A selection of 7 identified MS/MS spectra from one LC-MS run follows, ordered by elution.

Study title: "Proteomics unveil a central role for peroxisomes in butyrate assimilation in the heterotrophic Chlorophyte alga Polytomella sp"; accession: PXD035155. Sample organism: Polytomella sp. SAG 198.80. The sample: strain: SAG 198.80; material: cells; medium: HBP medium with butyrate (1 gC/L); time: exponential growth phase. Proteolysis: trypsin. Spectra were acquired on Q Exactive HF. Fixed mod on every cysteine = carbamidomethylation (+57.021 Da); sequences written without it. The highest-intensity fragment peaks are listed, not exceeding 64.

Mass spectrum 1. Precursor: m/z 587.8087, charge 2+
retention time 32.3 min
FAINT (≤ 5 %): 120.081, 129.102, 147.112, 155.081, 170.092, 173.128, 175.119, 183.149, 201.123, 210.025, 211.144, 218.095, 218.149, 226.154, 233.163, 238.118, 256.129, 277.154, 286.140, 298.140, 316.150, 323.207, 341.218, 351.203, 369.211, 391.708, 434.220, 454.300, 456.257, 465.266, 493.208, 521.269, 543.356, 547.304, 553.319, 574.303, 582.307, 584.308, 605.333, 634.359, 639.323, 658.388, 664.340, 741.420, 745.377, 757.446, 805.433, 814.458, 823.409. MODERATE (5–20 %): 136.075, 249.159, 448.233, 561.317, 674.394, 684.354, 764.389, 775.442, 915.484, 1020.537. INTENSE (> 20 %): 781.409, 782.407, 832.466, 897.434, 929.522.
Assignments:
- y1, 175.119
- y4, 448.233
- y5, 561.317
- y6, 674.394
- y7, 775.442
- y8, 832.466
- y9, 929.522
- y9 2+, 465.266
- y7-H2O, 757.446
- y8-H2O, 814.458
- y9-H2O 2+, 456.257
- a2, 218.095
- int PGT-H2O, 238.118
- int PGT, 256.129
- int PGTI, 369.211
Proposed peptide: NMPGTIIAMAR, probability 99%
Monoisotopic mass: 1173.5998 Da
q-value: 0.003

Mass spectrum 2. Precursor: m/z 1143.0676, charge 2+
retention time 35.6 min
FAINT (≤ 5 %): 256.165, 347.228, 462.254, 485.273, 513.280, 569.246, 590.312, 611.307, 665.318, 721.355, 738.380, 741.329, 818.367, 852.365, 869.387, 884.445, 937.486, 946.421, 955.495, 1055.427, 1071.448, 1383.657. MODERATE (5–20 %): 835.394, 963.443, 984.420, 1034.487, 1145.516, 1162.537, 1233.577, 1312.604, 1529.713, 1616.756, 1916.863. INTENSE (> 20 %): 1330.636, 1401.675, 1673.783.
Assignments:
- y3, 347.228
- y4, 462.254
- y5, 590.312
- y6, 721.355
- y7, 835.394
- y8, 963.443
- y9, 1034.487
- y10, 1162.537
- y11, 1233.577
- y12, 1330.636
- y13, 1401.675
- y14, 1529.713
- y15, 1616.756
- y16, 1673.783
- y18, 1916.863
- b3, 256.165
- b9, 884.445
- b10, 955.495
- y7-NH3, 818.367
- y8-NH3, 946.421
- y10-NH3, 1145.516
- y13-H2O, 1383.657
- b8-H2O, 738.380
- b10-H2O, 937.486
Proposed peptide: VGVIGWGSQAPAQAQNMQDSLK, probability 99%
Monoisotopic mass: 2284.1270 Da
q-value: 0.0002

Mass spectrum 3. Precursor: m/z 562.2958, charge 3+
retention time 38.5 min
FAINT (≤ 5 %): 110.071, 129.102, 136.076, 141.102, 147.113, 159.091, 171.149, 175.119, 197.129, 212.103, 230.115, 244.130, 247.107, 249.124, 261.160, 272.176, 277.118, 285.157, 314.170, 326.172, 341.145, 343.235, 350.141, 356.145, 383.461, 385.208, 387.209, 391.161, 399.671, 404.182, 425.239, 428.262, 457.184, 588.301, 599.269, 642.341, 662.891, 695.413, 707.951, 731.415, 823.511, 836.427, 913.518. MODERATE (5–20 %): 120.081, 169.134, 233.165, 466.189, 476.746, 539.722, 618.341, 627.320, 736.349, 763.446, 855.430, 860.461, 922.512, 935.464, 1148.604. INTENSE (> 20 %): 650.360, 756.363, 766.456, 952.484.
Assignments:
- y1, 175.119
- y5, 627.320
- y6, 756.363
- y7, 855.430
- y8, 952.484
- y8 2+, 476.746
- y10, 1148.604
- b2, 261.160
- y8-NH3, 935.464
- a2, 233.165
- int PV-CO, 169.134
- int PV, 197.129
- int FE-CO, 249.124
- int FE, 277.118
- int EPV, 326.172
- int VPVE, 425.239
- imm H, 110.071
- imm F, 120.081
Proposed peptide: FLFEPVPVESHLDR, probability 99%
Monoisotopic mass: 1683.8621 Da
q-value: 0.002

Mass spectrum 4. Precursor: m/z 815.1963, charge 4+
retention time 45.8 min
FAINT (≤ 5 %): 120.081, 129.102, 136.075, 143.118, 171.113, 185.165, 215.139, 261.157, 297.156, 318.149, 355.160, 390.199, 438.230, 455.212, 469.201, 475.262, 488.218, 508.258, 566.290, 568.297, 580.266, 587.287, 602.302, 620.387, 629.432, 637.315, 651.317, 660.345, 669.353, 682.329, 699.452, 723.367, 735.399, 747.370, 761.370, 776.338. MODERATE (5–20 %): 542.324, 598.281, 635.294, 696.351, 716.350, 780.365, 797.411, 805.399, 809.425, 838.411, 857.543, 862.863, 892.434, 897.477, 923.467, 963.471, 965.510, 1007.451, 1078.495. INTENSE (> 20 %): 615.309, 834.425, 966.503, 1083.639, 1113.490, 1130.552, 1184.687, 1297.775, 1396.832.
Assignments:
- y5, 629.432
- y7, 857.543
- y9, 1083.639
- y9 2+, 542.324
- y10, 1184.687
- y11, 1297.775
- y12, 1396.832
- b2, 171.113
- b3, 318.149
- b13 2+, 696.351
- y1-H2O, 129.102
- b5-H2O, 488.218
- a2, 143.118
- int PAQ, 297.156
- int PEEV, 455.212
- int PTPAQA, 566.290
- int PEEVL, 568.297
- imm Y, 136.075
Proposed peptide: GIM[Oxidation]TSYVEKPTPAQAASLVLTPEEVLQLKK, probability 90%
Monoisotopic mass: 3256.7629 Da
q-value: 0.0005

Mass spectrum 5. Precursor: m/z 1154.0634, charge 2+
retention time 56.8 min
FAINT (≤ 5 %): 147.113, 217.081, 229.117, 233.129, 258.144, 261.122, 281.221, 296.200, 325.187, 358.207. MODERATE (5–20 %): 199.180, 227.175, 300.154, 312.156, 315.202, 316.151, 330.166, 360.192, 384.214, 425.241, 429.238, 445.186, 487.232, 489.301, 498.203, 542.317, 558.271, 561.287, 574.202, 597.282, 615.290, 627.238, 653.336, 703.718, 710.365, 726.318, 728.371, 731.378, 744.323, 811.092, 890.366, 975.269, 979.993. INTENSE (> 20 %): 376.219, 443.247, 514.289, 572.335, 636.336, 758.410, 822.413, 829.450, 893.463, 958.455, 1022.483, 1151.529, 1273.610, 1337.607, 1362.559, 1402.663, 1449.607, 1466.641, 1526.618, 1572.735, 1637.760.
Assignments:
- y1, 147.113
- y3, 376.219
- y4, 489.301
- y5, 636.336
- y6, 822.413
- y7, 893.463
- y8, 1022.483
- y9, 1151.529
- y10, 1337.607
- y11, 1466.641
- b2, 227.175
- b4, 443.247
- b5, 542.317
- b7, 728.371
- y2-NH3, 258.144
- y3-H2O, 358.207
- y5-CH4SO, 572.335
- y6-CH4SO, 758.410
- y7-CH4SO, 829.450
- y10-CH4SO, 1273.610
- y11-CH4SO, 1402.663
- y11-NH3, 1449.607
- b4-H2O, 425.241
- b7-H2O, 710.365
- a2, 199.180
- int EGL, 300.154
- int LTD-H2O, 312.156
- int TDV, 316.151
- int LTD, 330.166
Proposed peptide: LLTDVEGLEWEEAWM[Oxidation]ITQK, probability 99%
Monoisotopic mass: 2306.1141 Da
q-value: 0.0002

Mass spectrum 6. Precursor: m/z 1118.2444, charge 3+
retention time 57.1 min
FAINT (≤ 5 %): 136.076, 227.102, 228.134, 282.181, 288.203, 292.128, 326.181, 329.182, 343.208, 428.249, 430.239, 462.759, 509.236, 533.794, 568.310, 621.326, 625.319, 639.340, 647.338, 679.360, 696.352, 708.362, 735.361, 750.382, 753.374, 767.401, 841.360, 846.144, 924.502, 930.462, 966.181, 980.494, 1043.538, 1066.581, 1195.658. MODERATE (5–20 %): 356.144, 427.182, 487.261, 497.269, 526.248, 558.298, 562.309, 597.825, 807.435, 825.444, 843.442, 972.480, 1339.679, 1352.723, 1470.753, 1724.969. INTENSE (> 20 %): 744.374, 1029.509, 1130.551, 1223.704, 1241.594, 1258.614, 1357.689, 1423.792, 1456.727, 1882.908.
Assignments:
- y3, 343.208
- y4, 430.239
- y5, 487.261
- y6, 558.298
- y7, 744.374
- y8, 843.442
- y9, 972.480
- y10, 1029.509
- y11, 1130.551
- y12, 1258.614
- y14, 1456.727
- y18, 1882.908
- b4, 428.249
- b6, 639.340
- b8, 825.444
- b9, 924.502
- b11, 1066.581
- b14, 1357.689
- y3-NH3, 326.181
- y12-NH3, 1241.594
- b3-H2O, 282.181
- b6-H2O, 621.326
- b7-H2O, 708.362
- b8-H2O, 807.435
- b14-H2O, 1339.679
- int PE, 227.102
- int VQ, 228.134
- int GAY, 292.128
- int TVQ, 329.182
- int PEE, 356.144
- int PEEA, 427.182
- int PNSVV, 497.269
- int PEEAV, 526.248
- int PNSVVA, 568.310
- int PEEAVV, 625.319
- imm Y, 136.076
Proposed peptide: VTVQPNSVVAAGAYLPEEAVVQTGEVWAGSPAR, probability 99%
Monoisotopic mass: 3351.7099 Da
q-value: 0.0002

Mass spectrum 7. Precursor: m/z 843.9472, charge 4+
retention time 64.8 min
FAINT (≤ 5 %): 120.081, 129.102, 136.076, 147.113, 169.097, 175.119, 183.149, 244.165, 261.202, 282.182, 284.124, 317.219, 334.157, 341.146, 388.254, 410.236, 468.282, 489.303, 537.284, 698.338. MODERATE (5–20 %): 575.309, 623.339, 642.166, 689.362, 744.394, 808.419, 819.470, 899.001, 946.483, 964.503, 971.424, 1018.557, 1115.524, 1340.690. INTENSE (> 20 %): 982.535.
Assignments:
- y1, 147.113
- y3, 317.219
- y4, 388.254
- y5, 489.303
- y10, 1018.557
- y13, 1340.690
- y20 2+, 982.535
- b2, 334.157
- b5, 689.362
- y1-H2O, 129.102
- int PA, 169.097
- int IPA, 282.182
- int PALGA, 410.236
- imm F, 120.081
- imm Y, 136.076
Proposed peptide: FWELLQTNTYIPALGALTGHQAVEMVTAGLK, probability 90%
Monoisotopic mass: 3371.7588 Da
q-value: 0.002